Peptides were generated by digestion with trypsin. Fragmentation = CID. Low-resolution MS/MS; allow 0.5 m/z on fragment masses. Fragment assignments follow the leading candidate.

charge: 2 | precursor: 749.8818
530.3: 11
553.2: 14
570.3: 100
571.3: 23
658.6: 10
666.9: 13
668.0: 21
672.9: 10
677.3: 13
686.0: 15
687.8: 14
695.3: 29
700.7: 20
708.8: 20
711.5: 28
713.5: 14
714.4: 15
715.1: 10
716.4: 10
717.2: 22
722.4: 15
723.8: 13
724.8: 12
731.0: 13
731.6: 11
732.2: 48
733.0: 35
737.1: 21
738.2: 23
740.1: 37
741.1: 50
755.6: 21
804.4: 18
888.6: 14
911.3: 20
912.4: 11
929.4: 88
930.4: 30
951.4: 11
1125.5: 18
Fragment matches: b5-18 (530.3); y5 (570.3); y5 13C (571.3); b6-18 (677.3); b6 (695.3); y6 (717.2); parent-18(2+) (741.1); y7 (804.4); b8-18 (911.3); b8-18 13C (912.4); b8 (929.4); b8 13C (930.4); y8 (951.4); b10 (1125.5)
Proposed sequence: ELGFTFSFPVNQL, probability 90%
PTMs: none | Formula: C72H103N15O20 | Calculated monoisotopic mass: 1497.7504 Da | Cleavages seen: 5 of 12 | Cleavage: one end was not made by the enzyme | Residues whose order the peaks leave open: E1-T5, P9-V10, N11-L13